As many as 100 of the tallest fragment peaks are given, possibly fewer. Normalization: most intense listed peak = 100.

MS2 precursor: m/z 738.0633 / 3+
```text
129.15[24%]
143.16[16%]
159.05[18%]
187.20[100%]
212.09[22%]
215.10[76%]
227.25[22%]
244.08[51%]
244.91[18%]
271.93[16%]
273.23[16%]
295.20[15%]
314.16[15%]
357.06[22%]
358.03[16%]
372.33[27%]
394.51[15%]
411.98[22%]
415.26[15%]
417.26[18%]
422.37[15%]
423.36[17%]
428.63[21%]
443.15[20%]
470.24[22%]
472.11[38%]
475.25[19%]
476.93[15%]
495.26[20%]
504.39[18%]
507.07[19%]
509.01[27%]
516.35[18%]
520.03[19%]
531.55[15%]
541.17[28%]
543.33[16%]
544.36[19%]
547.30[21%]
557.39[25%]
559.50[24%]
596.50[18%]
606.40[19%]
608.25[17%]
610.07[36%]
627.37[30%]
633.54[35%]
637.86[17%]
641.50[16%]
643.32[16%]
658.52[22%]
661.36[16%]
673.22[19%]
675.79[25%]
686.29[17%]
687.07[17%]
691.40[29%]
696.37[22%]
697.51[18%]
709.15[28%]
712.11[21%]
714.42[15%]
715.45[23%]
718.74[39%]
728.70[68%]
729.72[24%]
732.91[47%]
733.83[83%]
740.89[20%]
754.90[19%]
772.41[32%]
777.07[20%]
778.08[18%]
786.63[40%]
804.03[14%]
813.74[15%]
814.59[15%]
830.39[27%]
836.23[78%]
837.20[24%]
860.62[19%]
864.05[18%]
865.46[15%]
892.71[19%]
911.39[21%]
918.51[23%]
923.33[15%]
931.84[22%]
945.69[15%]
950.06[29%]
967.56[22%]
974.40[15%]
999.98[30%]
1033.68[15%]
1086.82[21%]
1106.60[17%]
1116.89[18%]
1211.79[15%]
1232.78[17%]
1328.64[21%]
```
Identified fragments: 244.08 y2 +PK | 357.06 y3 +I | 470.24 y4 +L | 1211.79 y10 | 606.40 y10++ | 686.29 y11++ +C(cam) | 786.63 y13++ +EA | 836.23 y14++ +V | 892.71 y15++ +I | 950.06 y16++ +D | 999.98 y17++ +V | 215.10 b2 +DV | 314.16 b3 +V | 641.50 b6 +DIV | 1033.68 b18++ | 129.15 y1-H2O | 732.91 b13-H2O++ | 187.20 a2
First choice: DVVDIVEAC(cam)PRLDM(ox)ILIPK
Conf.: 0.98
Bond coverage: 11 of 18
Protein: CoA ester lyase (mclA, P71503)
Residues: 88-106
Species: Methylorubrum extorquens
Neutral mass: 2211.168 Da

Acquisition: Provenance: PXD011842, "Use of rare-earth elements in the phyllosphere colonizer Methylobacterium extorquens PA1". Organism(s): Methylorubrum extorquens PA1. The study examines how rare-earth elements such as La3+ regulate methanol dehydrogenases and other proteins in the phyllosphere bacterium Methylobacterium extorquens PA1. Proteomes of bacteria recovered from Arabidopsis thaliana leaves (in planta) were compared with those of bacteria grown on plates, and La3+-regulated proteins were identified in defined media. Sample details: strain: PA1; material: bacterial cells. Proteins were cut into peptides with trypsin. The measurements used Orbitrap Fusion as the mass spectrometer and HCD for fragmentation. The fragment scans are low resolution (about ±0.5 m/z).